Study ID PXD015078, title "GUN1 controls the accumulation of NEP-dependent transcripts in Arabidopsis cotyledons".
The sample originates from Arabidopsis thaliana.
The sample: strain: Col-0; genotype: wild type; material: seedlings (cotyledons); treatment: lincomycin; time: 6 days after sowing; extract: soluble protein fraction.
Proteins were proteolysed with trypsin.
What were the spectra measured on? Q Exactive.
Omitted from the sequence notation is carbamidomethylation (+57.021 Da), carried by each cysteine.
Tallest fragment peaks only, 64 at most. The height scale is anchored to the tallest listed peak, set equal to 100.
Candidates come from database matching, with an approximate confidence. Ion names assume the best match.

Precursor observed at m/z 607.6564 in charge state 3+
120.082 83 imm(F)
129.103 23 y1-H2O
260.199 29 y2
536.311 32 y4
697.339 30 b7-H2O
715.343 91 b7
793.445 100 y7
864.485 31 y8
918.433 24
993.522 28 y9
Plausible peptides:
#1 QTSPPFGLEAGTVFELK (90%)
Modifications: none | Precursor error: +6.4 ppm | Explained intensity: 95% | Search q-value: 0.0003 | Neutral mass: 1819.947 Da